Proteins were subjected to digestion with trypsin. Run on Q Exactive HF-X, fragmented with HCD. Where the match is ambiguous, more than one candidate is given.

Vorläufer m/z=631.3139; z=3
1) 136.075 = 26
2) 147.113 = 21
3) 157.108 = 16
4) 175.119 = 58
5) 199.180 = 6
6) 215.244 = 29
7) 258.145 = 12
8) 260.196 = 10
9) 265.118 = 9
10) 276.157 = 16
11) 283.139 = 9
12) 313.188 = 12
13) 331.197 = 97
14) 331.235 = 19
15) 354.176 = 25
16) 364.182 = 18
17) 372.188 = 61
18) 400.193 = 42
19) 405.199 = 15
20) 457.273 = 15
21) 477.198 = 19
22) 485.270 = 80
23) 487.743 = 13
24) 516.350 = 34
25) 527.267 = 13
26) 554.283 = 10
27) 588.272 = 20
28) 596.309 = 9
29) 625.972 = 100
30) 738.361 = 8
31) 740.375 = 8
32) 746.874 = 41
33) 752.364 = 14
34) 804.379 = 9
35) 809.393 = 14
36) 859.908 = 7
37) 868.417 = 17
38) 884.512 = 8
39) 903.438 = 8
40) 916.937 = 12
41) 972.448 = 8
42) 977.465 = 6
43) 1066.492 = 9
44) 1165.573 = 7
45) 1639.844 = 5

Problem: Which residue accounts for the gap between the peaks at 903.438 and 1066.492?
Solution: Spacing 163.054 -> tyrosine (Y), residue mass 163.063.

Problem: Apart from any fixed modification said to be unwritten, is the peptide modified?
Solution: No, none.

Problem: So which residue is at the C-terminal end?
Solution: R = arginine.

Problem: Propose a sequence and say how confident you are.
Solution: RQDNGRVYYVNHNTR
Probability correct: 99%

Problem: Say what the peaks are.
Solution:
136.075	Imm-Y
157.108	y(1)-H2O
175.119	y(1)
364.182	b(6)++
400.193	b(3)
405.199	b(7)-NH3++
527.267	y(4)
738.361	y(12)-NH3++
740.375	y(6)
746.874	y(12)++
804.379	y(13)++
809.393	b(7)-NH3
859.908	y(14)-NH3++
868.417	y(14)++
903.438	y(7)
972.448	b(8)-NH3
1066.492	y(8)
1165.573	y(9)

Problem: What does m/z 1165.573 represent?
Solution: m/z 1165.573 corresponds to y(9), i.e. the last 9 residues (VYYVNHNTR), charge 1+.

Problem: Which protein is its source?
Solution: NEDD4-like E3 ubiquitin-protein ligase WWP2 (Wwp2, Q9DBH0), residues 414 to 428.

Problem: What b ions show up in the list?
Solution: b3 and b6.

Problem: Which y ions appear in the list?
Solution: y1, y4, y6, y7, y8, y9, y12, y13 and y14.